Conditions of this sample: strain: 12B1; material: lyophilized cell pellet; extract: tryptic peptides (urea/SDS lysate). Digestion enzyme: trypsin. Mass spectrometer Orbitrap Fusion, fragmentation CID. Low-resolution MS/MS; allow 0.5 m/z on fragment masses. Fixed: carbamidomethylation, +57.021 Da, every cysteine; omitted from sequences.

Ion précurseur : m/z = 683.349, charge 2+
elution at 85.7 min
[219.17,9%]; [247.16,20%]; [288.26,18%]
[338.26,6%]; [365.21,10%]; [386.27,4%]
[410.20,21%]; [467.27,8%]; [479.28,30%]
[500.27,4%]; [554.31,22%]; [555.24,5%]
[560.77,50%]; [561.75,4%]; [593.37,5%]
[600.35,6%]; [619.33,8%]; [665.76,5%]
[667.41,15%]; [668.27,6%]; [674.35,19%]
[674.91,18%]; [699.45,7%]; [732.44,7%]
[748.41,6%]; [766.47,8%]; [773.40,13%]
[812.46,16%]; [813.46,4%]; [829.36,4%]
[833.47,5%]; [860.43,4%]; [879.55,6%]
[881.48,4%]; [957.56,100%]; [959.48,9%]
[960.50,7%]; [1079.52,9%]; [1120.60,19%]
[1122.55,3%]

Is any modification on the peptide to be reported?
No, nothing to report.

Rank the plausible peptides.
- DAATQLVLSEYR (99%)

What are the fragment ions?
338.26 is y2, 467.27 is y3, 554.31 is y4, 555.24 is y4 13C, 600.35 is b6, 667.41 is y5, 668.27 is y5 13C, 674.35 is precursor-H2O++, 699.45 is b7, 748.41 is y6-H2O, 766.47 is y6, 812.46 is b8, 813.46 is b8 13C, 879.55 is y7, 881.48 is b9-H2O

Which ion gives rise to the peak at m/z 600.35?
Peak m/z 600.35 -> b6: the first 6 residues (DAATQL), charge 1+.

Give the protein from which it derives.
Uncharacterized protein (AB1Y20_011194, A0AB34INW5), residues 595 to 606.

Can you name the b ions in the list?
b6, b7 and b8.